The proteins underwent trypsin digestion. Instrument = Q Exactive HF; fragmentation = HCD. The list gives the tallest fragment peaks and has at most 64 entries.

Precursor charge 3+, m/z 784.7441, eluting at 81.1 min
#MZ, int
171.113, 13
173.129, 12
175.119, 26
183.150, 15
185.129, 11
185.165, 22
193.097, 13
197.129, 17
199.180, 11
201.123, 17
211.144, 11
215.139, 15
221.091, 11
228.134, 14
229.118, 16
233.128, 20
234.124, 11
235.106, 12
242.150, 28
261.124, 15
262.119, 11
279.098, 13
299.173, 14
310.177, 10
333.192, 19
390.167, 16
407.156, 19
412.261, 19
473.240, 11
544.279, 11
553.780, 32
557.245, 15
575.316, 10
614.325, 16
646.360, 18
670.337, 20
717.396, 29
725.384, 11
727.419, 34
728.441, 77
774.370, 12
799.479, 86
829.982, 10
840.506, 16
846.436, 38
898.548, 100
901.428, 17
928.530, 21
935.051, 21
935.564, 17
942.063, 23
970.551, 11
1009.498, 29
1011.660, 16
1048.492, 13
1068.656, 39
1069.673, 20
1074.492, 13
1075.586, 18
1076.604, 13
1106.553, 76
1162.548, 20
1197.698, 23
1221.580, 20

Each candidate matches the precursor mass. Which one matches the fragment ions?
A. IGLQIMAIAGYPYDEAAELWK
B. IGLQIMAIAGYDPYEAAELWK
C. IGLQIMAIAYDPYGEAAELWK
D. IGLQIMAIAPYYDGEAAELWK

Choice B (IGLQIMAIAGYDPYEAAELWK). b and y ion matches: 10 for A, 13 for B, 9 for C and 9 for D.

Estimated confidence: probable, 90%
Annotated peaks: 171.113 -> b2, 242.150 -> int IAG, 299.173 -> int GLQ, 333.192 -> y2, 390.167 -> int PYE, 407.156 -> int AGYD, 412.261 -> b4, 553.780 -> y9²⁺, 575.316 -> y4, 646.360 -> y5, 717.396 -> y6, 727.419 -> b7, 840.506 -> b8, 846.436 -> y7, 1009.498 -> y8, 1106.553 -> y9, 1221.580 -> y10